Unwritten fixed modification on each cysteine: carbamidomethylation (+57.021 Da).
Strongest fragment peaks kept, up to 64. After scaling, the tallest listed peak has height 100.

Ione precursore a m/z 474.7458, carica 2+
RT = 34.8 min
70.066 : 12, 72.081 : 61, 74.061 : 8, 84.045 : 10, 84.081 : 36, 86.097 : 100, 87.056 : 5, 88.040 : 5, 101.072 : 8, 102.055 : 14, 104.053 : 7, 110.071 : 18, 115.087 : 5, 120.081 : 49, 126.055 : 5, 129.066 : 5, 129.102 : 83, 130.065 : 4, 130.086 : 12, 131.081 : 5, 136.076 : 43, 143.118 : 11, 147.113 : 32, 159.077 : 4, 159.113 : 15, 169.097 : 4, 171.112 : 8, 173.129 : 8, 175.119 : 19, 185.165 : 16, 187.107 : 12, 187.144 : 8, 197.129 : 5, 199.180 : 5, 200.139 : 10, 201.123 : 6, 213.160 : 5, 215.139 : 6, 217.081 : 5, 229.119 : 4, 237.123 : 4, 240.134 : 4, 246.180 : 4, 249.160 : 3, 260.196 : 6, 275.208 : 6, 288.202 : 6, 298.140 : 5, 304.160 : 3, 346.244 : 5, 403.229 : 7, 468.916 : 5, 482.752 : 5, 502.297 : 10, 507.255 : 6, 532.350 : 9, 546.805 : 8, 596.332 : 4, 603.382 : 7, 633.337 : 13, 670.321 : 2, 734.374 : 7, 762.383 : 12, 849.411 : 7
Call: VSEMVVER
Match probability: 0.99
Molecular formula: C39H69N11O14S | Calculated monoisotopic mass: 947.4746 Da | Precursor error: +2.6 ppm | Bonds covered: 7 of 7 | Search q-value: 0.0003 | Observed mass: 947.477 Da
Matched peaks:
- 72.081: immonium V
- 84.045: immonium E-H2O
- 102.055: immonium E
- 104.053: immonium M
- 159.113: a2
- 169.097: b2-H2O
- 175.119: y1
- 187.107: b2
- 298.140: b3-H2O
- 304.160: y2
- 403.229: y3
- 502.297: y4
- 633.337: y5
- 762.383: y6
- 849.411: y7

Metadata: Proteins were subjected to digestion with trypsin.